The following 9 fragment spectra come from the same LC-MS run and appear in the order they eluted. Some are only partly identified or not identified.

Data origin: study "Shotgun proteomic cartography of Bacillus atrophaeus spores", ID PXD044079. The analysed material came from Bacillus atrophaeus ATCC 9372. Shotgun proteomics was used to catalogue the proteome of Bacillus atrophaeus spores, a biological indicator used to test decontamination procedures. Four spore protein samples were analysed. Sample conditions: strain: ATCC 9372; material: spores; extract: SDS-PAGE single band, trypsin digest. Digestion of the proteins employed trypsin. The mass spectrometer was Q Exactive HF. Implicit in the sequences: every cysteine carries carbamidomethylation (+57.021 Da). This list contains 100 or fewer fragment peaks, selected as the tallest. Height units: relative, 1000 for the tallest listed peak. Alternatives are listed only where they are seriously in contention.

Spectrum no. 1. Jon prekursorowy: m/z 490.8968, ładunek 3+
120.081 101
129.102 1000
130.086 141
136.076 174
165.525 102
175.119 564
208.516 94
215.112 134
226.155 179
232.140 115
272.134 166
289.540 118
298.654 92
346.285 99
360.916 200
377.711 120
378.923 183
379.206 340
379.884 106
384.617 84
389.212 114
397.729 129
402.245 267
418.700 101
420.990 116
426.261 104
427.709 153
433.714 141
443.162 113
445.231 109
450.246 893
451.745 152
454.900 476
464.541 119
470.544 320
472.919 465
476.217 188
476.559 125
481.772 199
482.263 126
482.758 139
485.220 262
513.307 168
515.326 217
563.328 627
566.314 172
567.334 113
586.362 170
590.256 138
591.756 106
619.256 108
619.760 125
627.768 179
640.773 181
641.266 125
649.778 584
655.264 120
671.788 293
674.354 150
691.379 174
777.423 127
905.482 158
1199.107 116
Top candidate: KTEEETEAIINR, carrying a calcium ion in place of two protons (+37.947 Da) at an undetermined site - probable
What each peak is:
  175.119 y1
  671.788 y11^2
  402.245 y3
  485.220 prec-NH3^3
  515.326 y4
  586.362 y5
  272.134 y2-NH3
  427.709 y7^2
  443.162 b7^2
  591.756 b10^2
  418.700 y7-H2O^2

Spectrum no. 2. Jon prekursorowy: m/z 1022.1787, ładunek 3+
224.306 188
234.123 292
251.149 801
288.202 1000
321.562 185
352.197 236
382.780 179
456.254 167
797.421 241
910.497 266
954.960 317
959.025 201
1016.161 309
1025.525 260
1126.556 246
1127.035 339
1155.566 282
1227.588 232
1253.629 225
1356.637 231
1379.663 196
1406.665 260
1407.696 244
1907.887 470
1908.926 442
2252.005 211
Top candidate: IHTSTATVACLPEAEEVEVDIHEKDIR with an M+2 precursor - probable
What each peak is:
  288.202 y2
  251.149 b2
  1907.887 y16
  1155.566 b11
  910.497 y7
  1025.525 y8
  1406.665 y25^2
  1126.556 y19^2
  797.421 y6
  352.197 b3
  1253.629 y10
  1379.663 b25-NH3^2

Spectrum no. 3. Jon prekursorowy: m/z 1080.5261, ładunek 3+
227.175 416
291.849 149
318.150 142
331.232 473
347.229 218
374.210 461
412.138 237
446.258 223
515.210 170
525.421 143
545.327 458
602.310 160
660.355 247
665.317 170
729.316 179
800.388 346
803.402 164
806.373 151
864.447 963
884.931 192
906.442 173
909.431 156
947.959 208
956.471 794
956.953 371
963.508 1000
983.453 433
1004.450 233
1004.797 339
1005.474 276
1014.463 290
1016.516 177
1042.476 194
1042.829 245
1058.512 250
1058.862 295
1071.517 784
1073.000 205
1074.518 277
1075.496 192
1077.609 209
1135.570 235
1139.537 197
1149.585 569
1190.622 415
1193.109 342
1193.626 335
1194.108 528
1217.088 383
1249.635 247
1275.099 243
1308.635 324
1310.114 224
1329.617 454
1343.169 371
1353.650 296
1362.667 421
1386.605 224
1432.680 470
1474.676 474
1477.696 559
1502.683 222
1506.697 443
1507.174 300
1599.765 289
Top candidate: IIM[Oxidation]GTSADYKPFEYKDGDNIVGFDVDLAK with an M+2 precursor - secure
What each peak is:
  963.508 y9
  864.447 y8
  1071.517 y19^2
  1477.696 y14
  331.232 y3
  1432.680 y26^2
  374.210 b3
  545.327 y5
  1362.667 y13
  227.175 b2
  1190.622 y11
  1217.088 y21^2
  1353.650 y24^2
  1014.463 y18-NH3^2
  660.355 y6
  1135.570 y20^2
  1310.114 y23^2
  446.258 y4
  884.931 y16^2
  803.402 y15^2

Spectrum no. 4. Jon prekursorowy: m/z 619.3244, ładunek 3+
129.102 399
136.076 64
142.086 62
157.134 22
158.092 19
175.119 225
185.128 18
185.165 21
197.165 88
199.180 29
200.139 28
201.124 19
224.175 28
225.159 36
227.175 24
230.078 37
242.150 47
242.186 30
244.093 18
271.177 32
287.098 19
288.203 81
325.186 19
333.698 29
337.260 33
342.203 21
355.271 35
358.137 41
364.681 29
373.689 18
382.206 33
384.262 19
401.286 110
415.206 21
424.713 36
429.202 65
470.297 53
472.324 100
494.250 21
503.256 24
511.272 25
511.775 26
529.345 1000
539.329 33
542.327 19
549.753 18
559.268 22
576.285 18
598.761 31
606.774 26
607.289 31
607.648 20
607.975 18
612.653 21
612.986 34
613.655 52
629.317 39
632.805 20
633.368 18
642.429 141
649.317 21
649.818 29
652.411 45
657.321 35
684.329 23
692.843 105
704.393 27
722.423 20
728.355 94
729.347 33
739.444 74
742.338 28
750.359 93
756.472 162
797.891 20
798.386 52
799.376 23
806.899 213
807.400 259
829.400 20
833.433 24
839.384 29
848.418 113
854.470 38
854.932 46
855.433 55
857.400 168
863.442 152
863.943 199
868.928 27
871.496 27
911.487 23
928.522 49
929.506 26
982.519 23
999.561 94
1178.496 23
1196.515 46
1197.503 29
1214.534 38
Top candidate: KLLDYAEAGDNIGALLR and an aluminium ion in place of three protons (+23.958 Da), position not fixed by the fragments - probable
What each peak is:
  529.345 y5
  175.119 y1
  857.400 b7
  756.472 y7
  642.429 y6
  401.286 y3
  472.324 y4
  999.561 y10
  728.355 b6
  288.203 y2
  739.444 y7-NH3
  429.202 b7^2
  136.076 Y immonium
  855.433 y16-H2O^2
  928.522 y9
  242.150 internal-IGA
  1196.515 b11-H2O
  358.137 internal-AGDN
  854.470 y8-NH3
  1214.534 b11
  230.078 internal-DN
  225.159 b2-NH3
  657.321 b5
  355.271 b3
  337.260 b3-H2O
  271.177 y2-NH3
  598.761 b11-H2O^2
  242.186 b2
  199.180 internal-LL-CO
  364.681 b6^2
  1197.503 b11-NH3
  839.384 b7-H2O
  224.175 b2-H2O
  742.338 y14-H2O^2
  871.496 y8
  227.175 internal-LL
  799.376 y15-NH3^2
  911.487 y9-NH3
  157.134 internal-AL-CO
  494.250 b4
  829.400 a7
  384.262 y3-NH3
  287.098 internal-GDN
  158.092 y1-NH3
  185.128 internal-AL
  244.093 internal-AGD

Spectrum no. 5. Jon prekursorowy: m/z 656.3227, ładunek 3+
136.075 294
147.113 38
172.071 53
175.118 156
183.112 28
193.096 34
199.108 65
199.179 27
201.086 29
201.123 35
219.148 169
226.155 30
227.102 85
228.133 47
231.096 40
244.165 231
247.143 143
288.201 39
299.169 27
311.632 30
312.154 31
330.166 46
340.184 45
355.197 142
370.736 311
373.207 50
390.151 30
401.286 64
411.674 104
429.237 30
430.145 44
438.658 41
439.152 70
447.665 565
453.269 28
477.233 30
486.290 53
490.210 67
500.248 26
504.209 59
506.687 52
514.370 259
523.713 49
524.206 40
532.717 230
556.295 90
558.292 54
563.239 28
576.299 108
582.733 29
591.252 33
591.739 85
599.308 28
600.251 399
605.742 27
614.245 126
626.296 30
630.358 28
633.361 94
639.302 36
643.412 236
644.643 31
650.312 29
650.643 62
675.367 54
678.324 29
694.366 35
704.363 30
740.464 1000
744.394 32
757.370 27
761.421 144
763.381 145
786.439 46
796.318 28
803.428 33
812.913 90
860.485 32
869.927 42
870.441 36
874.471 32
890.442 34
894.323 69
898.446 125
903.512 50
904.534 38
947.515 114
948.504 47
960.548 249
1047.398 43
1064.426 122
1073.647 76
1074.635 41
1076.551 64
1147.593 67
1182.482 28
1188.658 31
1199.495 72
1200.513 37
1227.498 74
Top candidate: GNGNVAVEDIGYPELILR plus a calcium ion in place of two protons (+37.947 Da), site not determined - probable
What each peak is:
  740.464 y6
  370.736 y6^2
  136.075 Y immonium
  514.370 y4
  960.548 y8
  643.412 y5
  175.118 y1
  763.381 y13^2
  898.446 y16^2
  1064.426 b11
  812.913 y14^2
  227.102 internal-PE
  1227.498 b12
  1199.495 a12
  894.323 b9
  199.108 internal-PE-CO
  401.286 y3
  650.643 prec-NH3^3
  172.071 b2
  340.184 internal-PEL
  1047.398 b11-NH3
  869.927 y15^2
  288.201 y2
  1188.658 y10
  650.312 prec-H2O^3
  678.324 y11^2
  453.269 internal-PELI

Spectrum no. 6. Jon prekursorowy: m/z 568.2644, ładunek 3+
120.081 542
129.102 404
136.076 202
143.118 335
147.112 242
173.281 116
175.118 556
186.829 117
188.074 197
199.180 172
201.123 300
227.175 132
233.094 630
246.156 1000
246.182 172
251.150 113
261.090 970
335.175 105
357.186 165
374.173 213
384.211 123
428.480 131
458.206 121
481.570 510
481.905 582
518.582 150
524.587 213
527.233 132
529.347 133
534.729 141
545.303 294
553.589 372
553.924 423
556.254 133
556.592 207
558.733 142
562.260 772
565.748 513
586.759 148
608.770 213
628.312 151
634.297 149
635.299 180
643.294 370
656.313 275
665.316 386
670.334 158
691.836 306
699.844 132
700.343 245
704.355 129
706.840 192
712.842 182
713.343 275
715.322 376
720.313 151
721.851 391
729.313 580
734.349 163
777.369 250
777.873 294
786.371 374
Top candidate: MEILSSMLNTLGEAR with a calcium ion in place of two protons (+37.947 Da) (unlocalised) - outside chance
What each peak is:
  246.156 y2
  261.090 b2
  562.260 prec-H2O^3
  233.094 a2
  481.905 y13^3 M+1
  175.118 y1
  481.570 y13^3
  721.851 y13^2
  665.316 y12^2
  786.371 y14^2
  777.873 y14-H2O^2 M+1
  713.343 y13-NH3^2
  777.369 y14-H2O^2
  374.173 b3
  524.587 y14^3
  608.770 y11^2
  712.842 y13-H2O^2

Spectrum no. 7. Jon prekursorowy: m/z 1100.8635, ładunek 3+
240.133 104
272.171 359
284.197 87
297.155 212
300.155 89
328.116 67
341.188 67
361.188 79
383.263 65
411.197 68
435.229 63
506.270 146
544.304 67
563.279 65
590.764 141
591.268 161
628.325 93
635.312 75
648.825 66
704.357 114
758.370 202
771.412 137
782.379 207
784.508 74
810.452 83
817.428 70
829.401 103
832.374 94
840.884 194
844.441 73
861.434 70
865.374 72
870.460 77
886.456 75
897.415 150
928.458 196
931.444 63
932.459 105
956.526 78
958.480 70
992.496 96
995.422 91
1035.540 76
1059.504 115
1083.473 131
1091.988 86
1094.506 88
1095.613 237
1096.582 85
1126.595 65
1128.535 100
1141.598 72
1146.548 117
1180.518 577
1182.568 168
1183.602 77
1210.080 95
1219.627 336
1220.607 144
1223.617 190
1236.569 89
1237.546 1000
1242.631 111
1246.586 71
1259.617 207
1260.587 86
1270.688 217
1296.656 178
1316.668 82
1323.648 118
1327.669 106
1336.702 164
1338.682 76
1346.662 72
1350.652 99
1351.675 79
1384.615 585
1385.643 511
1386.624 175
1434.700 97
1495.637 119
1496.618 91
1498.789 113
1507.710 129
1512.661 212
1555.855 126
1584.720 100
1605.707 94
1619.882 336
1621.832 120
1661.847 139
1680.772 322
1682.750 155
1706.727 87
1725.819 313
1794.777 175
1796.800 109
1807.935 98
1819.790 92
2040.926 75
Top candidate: ASKENDIAVMSIFVNPAQFGPGEDFEAYPR with an M+1 precursor - secure
What each peak is:
  1237.546 y11
  1384.615 y12
  1180.518 y10
  1385.643 y25^2
  272.171 y2
  1680.772 y15
  1512.661 y13
  297.155 internal-PAQ
  782.379 y6
  1259.617 b12
  758.370 b7
  928.458 b9
  840.884 y15^2
  1794.777 y16
  591.268 y10^2 M+1
  897.415 y7
  506.270 y4
  590.764 y10^2
  1083.473 y9
  1495.637 y13-NH3
  1146.548 b11
  1059.504 b10
  829.401 b8
  1128.535 b11-H2O
  832.374 y15-NH3^2
  300.155 internal-DIA
  1094.506 prec-H2O^3
  284.197 internal-IAV
  361.188 internal-FVN
  2040.926 y18
  635.312 y5
  958.480 b18^2
  411.197 internal-NPAQ
  435.229 y3

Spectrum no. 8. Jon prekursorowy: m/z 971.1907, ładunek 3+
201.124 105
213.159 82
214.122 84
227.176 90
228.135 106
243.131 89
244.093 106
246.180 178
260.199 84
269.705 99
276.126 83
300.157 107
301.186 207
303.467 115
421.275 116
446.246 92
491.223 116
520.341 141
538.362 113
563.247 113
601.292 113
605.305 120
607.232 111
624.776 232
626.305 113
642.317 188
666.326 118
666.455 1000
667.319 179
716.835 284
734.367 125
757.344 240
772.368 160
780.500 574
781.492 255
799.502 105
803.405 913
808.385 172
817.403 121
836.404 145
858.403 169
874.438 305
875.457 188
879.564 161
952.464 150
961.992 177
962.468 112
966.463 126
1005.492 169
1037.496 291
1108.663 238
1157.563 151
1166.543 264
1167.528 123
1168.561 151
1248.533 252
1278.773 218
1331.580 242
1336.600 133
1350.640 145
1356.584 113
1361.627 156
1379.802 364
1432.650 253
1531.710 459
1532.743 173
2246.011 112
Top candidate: DREAAVDTFQDLAVTGLTQVNPPLLVK with an M+1 precursor - secure
What each peak is:
  666.455 y6
  780.500 y7
  1531.710 b14
  1379.802 y13
  716.835 b13^2
  1432.650 b13
  1248.533 b11
  757.344 b7
  1108.663 y10
  624.776 b11^2
  1278.773 y12
  642.317 b6
  246.180 y2
  808.385 b15-NH3^2
  858.403 b8
  879.564 y8
  1361.627 b12
  952.464 b18^2
  836.404 b16-H2O^2
  244.093 internal-QD
  228.135 internal-QV
  201.124 internal-VT
  227.176 internal-LL
  213.159 internal-LV

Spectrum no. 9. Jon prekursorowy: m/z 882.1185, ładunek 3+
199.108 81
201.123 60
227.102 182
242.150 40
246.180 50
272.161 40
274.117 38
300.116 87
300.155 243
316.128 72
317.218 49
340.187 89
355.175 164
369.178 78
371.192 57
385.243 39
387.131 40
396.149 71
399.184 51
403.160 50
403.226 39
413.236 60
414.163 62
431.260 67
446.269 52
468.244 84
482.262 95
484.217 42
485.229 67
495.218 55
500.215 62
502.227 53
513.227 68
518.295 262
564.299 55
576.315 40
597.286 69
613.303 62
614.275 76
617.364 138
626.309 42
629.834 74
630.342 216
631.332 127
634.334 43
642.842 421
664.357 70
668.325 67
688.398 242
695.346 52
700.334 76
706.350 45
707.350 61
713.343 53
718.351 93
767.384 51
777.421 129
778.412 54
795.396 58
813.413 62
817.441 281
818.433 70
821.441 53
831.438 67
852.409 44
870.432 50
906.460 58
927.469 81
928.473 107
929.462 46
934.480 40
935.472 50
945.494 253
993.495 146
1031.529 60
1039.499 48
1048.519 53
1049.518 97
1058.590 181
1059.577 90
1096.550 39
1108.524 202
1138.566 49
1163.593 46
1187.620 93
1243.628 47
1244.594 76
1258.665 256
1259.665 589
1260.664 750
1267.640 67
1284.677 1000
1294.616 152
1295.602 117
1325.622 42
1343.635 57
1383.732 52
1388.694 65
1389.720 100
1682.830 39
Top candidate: ADIISMSLGGP[Oxidation]SDVPELQEAVSNAVK with an M+1 precursor - probable
What each peak is:
  1284.677 y12
  642.842 y12^2
  817.441 y8
  518.295 y5
  945.494 y9
  300.155 b3
  688.398 y7
  1058.590 y10
  617.364 y6
  928.473 y9-NH3
  482.262 b5-H2O
  718.351 b7
  1187.620 y11
  340.187 internal-PEL
  468.244 internal-PELQ
  927.469 b10-H2O
  700.334 b7-H2O
  597.286 internal-PELQE
  431.260 y4
  668.325 internal-PELQEA
  1267.640 y12-NH3
  831.438 b8
  813.413 b8-H2O
  613.303 b6-H2O
  413.236 b4
  371.192 internal-ELQ
  1383.732 y13
  399.184 internal-SDVP
  870.432 b9-H2O
  246.180 y2
  317.218 y3
  1163.593 y23-H2O^2
  634.334 y12-NH3^2
  272.161 a3
  385.243 a4